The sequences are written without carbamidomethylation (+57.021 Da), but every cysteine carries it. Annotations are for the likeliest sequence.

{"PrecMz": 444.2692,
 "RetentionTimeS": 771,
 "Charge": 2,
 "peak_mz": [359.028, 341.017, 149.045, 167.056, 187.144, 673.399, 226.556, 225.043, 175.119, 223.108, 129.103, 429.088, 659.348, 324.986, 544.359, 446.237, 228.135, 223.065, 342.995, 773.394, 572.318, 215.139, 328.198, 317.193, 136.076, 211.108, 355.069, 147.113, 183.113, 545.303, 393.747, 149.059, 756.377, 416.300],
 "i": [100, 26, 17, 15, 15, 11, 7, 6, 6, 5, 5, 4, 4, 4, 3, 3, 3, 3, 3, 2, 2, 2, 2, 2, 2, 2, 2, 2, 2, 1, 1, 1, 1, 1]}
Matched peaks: [(175.119, "y1"), (416.300, "y3"), (544.359, "y4"), (673.399, "y5"), (393.747, "y6(2+)"), (215.139, "b2"), (328.198, "y5-H2O(2+)"), (187.144, "a2")]
Match: TLEQIKR
Assignment confidence: 0.98
PTMs: none; Chemical formula: C38H70N12O12; Cleavages seen: 5 of 6; Neutral mass: 886.524 Da

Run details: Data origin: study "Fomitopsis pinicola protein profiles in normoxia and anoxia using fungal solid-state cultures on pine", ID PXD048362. The sample was taken from Fomitopsis pinicola. Proteins run briefly into SDS-PAGE, excised as a single band, trypsin digested; peptides analysed by LC-MS/MS on an Orbitrap (Q-Exactive HF / Exploris 480). The digest was prepared with trypsin. Source instrument: Orbitrap Exploris 480.